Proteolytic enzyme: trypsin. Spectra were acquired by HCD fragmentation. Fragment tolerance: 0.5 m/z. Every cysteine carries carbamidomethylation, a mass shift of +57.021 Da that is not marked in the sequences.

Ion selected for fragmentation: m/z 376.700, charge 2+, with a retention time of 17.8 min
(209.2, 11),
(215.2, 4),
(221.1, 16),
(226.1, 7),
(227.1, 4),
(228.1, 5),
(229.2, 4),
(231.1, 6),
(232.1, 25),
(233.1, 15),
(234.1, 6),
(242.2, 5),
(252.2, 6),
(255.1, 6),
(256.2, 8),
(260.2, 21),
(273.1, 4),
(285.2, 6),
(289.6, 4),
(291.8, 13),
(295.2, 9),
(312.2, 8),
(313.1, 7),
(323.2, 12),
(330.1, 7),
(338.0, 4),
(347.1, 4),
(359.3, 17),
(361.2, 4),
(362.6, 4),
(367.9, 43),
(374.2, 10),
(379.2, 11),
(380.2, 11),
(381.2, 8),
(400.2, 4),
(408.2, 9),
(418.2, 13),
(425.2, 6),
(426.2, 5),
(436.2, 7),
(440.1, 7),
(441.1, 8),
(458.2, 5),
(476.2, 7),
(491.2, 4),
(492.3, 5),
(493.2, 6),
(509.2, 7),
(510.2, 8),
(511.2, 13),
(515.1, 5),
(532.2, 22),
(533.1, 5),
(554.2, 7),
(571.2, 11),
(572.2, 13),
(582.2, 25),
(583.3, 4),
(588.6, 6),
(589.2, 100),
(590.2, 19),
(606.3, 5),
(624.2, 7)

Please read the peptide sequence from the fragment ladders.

Given a precursor m/z of 376.700 and a charge of 2+, the neutral mass equals 751.385 Da.

y ions read from the C-terminal end; the starting point is water plus a proton (19.018):
y2 260.2: +241.2 = perhaps K/Q + L/I (order unknown)
y3 361.2: +101.0 = T
y4 418.2: +57.0 = G
y5 532.2: +114.0 = N
y6 589.2: +57.0 = G
Between the last y ion and the whole peptide (MH+): 163.2 = Y

Starting from a proton (1.007), the b series reads from the N-terminus:
b2 221.1: +220.1 = perhaps G + Y (order unknown)
b? 493.2: +272.1 = an unread stretch
b? 606.3: +113.1 = L/I
Last b -> MH+ - H2O (whole peptide): 128.1 = K/Q

The assignment is YGNGTLK, and calculation gives its mass as 751.386 Da. The masses do not tell L from I or K from Q, so that choice is not read from the ladders.

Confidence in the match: strong
Ions assigned: 260.2 (y2 +LK), 361.2 (y3 +T), 418.2 (y4 +G), 532.2 (y5 +N), 589.2 (y6 +G), 295.2 (y6^2+), 221.1 (b2 +YG), 493.2 (b5 +NGT), 606.3 (b6 +L), 400.2 (y4-18), 572.2 (y6-17), 374.2 (b4-18), 476.2 (b5-17), 367.9 (parent-18^2+), 533.1 (y5 iso1), 590.2 (y6 iso1)